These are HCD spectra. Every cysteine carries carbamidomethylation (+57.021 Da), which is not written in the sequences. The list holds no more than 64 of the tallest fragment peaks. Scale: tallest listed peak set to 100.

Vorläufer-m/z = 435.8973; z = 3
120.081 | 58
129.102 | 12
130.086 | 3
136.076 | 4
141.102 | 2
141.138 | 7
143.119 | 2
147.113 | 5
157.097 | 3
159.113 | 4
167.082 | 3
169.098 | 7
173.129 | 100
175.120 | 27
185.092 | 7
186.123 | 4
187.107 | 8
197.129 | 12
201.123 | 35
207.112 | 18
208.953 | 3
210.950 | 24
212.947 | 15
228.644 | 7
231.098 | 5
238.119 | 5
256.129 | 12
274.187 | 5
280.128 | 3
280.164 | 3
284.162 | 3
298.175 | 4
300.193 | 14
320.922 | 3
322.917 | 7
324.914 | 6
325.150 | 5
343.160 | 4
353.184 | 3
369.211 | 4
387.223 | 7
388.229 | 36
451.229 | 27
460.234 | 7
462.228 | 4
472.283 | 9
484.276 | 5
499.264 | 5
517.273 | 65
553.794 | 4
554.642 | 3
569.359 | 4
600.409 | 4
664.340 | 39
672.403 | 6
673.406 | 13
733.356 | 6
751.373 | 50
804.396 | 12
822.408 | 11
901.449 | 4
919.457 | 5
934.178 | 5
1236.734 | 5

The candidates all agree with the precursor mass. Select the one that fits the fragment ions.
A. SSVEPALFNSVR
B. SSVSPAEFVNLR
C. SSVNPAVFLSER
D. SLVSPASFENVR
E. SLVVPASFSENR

Answer: D, SLVSPASFENVR.

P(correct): 0.99
Assigned peaks: F immonium = 120.081; internal PA-CO = 141.102; internal SP-CO = 157.097; internal VS-CO = 159.113; internal SP-H2O = 167.082; internal PA = 169.098; a2 = 173.129; y1 = 175.120; internal SP = 185.092; internal VS = 187.107; b2 = 201.123; internal SPA-H2O = 238.119; internal SPA = 256.129; y2 = 274.187; internal VSP = 284.162; b3 = 300.193; internal ENV-H2O = 325.150; internal ENV = 343.160; b4-H2O = 369.211; b4 = 387.223; y3 = 388.229; y8-H2O²⁺ = 451.229; y8²⁺ = 460.234; b5 = 484.276; y4-H2O = 499.264; y4 = 517.273; y5 = 664.340; y6-H2O = 733.356; y6 = 751.373; y7-H2O = 804.396; y7 = 822.408; y8-H2O = 901.449; y8 = 919.457